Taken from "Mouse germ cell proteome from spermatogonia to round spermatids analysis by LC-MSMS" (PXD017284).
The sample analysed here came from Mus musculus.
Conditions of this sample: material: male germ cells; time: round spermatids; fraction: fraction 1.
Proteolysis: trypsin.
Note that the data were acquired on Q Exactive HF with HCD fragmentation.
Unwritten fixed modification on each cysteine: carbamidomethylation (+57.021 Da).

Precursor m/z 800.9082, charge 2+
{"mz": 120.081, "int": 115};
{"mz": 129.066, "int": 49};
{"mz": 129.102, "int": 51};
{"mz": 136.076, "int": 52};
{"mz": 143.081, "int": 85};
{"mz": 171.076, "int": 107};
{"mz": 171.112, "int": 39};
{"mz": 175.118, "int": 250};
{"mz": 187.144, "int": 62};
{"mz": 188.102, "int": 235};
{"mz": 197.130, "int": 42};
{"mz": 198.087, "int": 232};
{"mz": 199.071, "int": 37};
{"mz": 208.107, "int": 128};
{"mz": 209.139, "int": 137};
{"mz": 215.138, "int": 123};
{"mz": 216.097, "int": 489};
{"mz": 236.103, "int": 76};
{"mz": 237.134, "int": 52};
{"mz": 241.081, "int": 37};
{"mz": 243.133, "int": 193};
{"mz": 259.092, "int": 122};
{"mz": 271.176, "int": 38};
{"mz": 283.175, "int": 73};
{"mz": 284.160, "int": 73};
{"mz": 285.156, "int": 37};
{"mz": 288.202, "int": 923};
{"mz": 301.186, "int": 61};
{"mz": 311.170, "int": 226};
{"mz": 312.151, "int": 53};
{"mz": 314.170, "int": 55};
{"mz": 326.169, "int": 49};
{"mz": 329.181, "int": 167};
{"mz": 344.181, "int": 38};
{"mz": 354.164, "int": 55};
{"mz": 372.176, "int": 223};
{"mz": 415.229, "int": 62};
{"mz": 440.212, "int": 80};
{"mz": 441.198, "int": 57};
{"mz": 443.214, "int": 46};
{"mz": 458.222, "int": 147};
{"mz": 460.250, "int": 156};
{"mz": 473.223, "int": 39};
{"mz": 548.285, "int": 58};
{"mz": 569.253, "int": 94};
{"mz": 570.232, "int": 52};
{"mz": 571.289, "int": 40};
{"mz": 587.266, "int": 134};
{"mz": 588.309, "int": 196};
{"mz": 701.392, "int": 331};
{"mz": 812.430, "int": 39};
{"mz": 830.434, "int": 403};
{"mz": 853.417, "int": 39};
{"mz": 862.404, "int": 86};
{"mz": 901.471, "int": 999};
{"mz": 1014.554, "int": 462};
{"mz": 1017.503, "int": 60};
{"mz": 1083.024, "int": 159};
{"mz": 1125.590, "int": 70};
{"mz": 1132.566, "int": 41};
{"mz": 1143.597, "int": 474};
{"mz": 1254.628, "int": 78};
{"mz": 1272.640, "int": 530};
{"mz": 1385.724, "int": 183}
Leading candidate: NTLEEIAELQGDIR
Confidence: very strong, 99%
Modifications: none | Formula: C67H113N19O26 | Calculated monoisotopic mass: 1599.8104 Da | Share of listed intensity explained: 83% | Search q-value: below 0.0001 | Protein: Tektin-2 (Tekt2, Q922G7) | Protein's organism: Mus musculus
Annotation: 175.118 -> y1 +R, 288.202 -> y2 +I, 460.250 -> y4 +GD, 588.309 -> y5 +Q, 701.392 -> y6 +L, 830.434 -> y7 +E, 901.471 -> y8 +A, 1014.554 -> y9 +I, 1143.597 -> y10 +E, 1272.640 -> y11 +E, 1385.724 -> y12 +L, 216.097 -> b2 +NT, 329.181 -> b3 +L, 458.222 -> b4 +E, 587.266 -> b5 +E, 271.176 -> y2-NH3, 812.430 -> y7-H2O, 1125.590 -> y10-H2O, 1254.628 -> y11-H2O, 198.087 -> b2-H2O, 199.071 -> b2-NH3, 311.170 -> b3-H2O, 312.151 -> b3-NH3, 440.212 -> b4-H2O, 441.198 -> b4-NH3, 569.253 -> b5-H2O, 188.102 -> a2, 301.186 -> a3, 187.144 -> internal-TL-CO, 197.130 -> internal-TL-H2O, 215.138 -> internal-TL, 241.081 -> internal-EE-H2O, 243.133 -> internal-LE, 259.092 -> internal-EE, 314.170 -> internal-EIA, 326.169 -> internal-TLE-H2O, 344.181 -> internal-TLE, 354.164 -> internal-LEE-H2O, 372.176 -> internal-LEE, 443.214 -> internal-EEIA, 473.223 -> internal-TLEE